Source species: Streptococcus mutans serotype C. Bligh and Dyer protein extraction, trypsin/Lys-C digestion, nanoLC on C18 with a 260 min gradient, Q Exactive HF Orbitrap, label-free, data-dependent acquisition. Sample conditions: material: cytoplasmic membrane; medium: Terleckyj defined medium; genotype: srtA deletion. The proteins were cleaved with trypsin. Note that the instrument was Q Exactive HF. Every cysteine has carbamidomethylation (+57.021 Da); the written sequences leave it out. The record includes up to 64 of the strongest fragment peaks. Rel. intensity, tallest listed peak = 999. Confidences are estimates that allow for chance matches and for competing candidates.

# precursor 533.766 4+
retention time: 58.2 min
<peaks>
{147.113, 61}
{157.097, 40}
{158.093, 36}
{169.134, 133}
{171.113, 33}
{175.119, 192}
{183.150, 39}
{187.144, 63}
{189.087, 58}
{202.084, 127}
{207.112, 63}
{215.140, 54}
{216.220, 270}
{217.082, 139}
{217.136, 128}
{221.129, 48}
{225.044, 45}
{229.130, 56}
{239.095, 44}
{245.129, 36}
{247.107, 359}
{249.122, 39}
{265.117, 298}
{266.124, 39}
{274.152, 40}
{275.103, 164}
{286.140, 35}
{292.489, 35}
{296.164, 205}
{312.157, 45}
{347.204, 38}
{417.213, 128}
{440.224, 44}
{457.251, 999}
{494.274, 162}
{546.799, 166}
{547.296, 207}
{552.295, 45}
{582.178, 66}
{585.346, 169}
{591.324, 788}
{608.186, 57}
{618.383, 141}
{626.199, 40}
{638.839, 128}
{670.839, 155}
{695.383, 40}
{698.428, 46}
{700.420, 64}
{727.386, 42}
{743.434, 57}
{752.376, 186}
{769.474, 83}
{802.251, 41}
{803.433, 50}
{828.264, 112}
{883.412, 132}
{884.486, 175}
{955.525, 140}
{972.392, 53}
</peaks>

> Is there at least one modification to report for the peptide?
Yes, this peptide carries oxidation on M9.

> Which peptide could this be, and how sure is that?
EYGIDTLTM[Oxidation]HADAIKPGQR
Confidence: very strong, 99%

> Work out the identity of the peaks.
158.093 y1-NH3; 175.119 y1; 229.130 y4^2; 265.117 a2; 275.103 b2-H2O; 286.140 internal GID; 440.224 y4-NH3; 457.251 y4; 546.799 y10^2; 547.296 y10^2 M+1; 585.346 y5; 638.839 y12-CH4SO^2; 670.839 y12^2; 695.383 y13-CH4SO^2; 698.428 y6; 727.386 y13^2; 769.474 y7; 884.486 y8; 955.525 y9

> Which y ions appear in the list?
y1, y4, y5, y6, y7, y8, y9, y10, y12 and y13.

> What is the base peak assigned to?
The peak at m/z 457.251 belongs to y4, i.e. the last 4 residues (PGQR), charge 1+.

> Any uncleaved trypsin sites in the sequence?
None were missed.